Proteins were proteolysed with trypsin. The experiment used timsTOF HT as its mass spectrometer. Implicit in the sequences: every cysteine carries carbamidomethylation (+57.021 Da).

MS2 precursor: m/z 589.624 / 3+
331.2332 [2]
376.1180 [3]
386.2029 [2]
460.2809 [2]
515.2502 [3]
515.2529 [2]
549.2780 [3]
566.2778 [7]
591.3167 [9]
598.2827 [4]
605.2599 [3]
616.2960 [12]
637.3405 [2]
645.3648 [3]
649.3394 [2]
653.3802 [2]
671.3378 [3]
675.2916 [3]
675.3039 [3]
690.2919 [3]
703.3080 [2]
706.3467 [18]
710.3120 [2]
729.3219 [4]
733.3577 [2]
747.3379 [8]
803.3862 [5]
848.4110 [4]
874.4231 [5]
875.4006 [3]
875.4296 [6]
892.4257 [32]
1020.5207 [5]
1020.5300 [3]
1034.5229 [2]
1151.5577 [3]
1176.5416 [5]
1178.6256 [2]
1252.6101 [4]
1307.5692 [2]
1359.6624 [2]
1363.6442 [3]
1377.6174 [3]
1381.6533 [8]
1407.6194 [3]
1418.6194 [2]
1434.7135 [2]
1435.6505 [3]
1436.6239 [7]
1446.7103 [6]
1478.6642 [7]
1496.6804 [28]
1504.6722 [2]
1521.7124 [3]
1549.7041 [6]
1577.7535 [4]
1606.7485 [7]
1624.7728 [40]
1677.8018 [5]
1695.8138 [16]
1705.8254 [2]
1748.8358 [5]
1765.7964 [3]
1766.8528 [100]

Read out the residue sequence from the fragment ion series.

In neutral form, the 3+ precursor at m/z 589.624 has a mass of 1765.850 Da.

y ladder, read from the C-terminal end, beginning with water plus a proton (19.018):
y? 331.2332: +312.2154 = a mass that would fit R + R
y? 460.2809: +129.0477 = E
y? 591.3167: +131.0358 = M
y? 706.3467: +115.0300 = D
y? 892.4257: +186.0790 = W
y? 1020.5207: +128.0950 = K
y? 1151.5577: +131.0370 = M
y? 1252.6101: +101.0524 = T
y? 1381.6533: +129.0432 = E
y? 1496.6804: +115.0271 = D
y? 1624.7728: +128.0924 = K
y? 1695.8138: +71.0410 = A
Delta mass, final y ion to intact peptide (MH+): 71.04 = A

Stepping through the b ions from the N-terminus, beginning from a proton (1.007):
b? 386.2029: +385.1956 = a stretch that the mass alone does not identify
b? 515.2502: +129.0473 = E
b? 616.2960: +101.0458 = T
b? 747.3379: +131.0419 = M
b? 875.4296: +128.0917 = K
b? 1176.5416: +301.1120 = perhaps D + W (order unknown)
b? 1307.5692: +131.0276 = M
b? 1436.6239: +129.0547 = E
b? 1549.7041: +113.0802 = L/I
Mass difference, last b ion to MH+ minus H2O: 199.14 = perhaps A + K (order unknown)

That gives AAKDETMKWDMEL<199.14>; these steps do not settle the rest. Leu and Ile weigh the same, so both are written L.

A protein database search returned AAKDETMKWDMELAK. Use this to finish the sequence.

AK accounts for the 199.14 gap (calc. 199.132).
Calculated mass 1765.838 Da; observed 1765.850 Da.

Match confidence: 99%
Identified fragments: 331.2332 [y3], 376.1180 [int DME], 386.2029 [b4], 460.2809 [y4], 515.2502 [b5], 591.3167 [y5], 598.2827 [b6-H2O], 616.2960 [b6], 706.3467 [y6], 729.3219 [b7-H2O], 747.3379 [b7], 848.4110 [y14++], 874.4231 [y7-H2O], 875.4006 [y7-NH3], 875.4296 [b8], 892.4257 [y7], 1020.5207 [y8], 1151.5577 [y9], 1176.5416 [b10], 1252.6101 [y10], 1307.5692 [b11], 1363.6442 [y11-H2O], 1381.6533 [y11], 1418.6194 [b12-H2O], 1436.6239 [b12], 1478.6642 [y12-H2O], 1496.6804 [y12], 1521.7124 [a13], 1549.7041 [b13], 1606.7485 [y13-H2O], 1624.7728 [y13], 1677.8018 [y14-H2O], 1695.8138 [y14], 1766.8528 [parent]